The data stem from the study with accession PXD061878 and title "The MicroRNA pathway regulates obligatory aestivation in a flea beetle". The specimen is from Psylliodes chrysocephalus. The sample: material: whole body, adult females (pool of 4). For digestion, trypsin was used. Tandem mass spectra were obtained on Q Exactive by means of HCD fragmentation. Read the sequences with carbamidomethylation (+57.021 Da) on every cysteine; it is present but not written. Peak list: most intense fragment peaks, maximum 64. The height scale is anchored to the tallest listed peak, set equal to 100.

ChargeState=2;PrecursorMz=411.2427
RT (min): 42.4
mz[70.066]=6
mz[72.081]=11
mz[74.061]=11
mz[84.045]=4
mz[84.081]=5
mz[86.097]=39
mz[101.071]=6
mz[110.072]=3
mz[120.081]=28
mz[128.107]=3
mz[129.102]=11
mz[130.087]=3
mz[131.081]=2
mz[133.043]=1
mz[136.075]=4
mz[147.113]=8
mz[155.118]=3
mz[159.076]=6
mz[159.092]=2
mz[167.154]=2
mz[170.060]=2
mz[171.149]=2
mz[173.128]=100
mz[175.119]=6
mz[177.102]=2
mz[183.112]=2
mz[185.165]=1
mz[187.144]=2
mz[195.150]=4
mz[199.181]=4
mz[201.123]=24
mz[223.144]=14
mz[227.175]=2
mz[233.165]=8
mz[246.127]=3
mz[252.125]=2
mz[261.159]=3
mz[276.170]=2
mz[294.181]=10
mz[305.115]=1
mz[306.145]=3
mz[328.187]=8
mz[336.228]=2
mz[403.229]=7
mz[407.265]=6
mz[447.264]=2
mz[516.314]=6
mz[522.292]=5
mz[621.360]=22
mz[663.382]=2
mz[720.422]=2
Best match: TVVDLFK
Probability: 0.99
Runners-up: -
Calculated mass: 820.4695 Da
Precursor error: +1.7 ppm
Explained intensity: 74%
Backbone bonds with an ion: 6 of 6
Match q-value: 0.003
Observed mass: 820.471 Da
Specificity: one end was not made by the enzyme
Stretches of unproven order: none
Peak annotations:
173.128,a2+
86.097,immonium L/I
120.081,immonium F
201.123,b2+
621.360,y5+
72.081,immonium V
74.061,a1+
129.102,y1-H2O+
294.181,y2+
328.187,internal VDL
147.113,y1+
233.165,internal LF-CO
407.265,y3+
522.292,y4+
84.081,immonium K-NH3
130.087,y1-NH3+
261.159,internal LF
183.112,b2-H2O+
276.170,y2-H2O+
720.422,y6+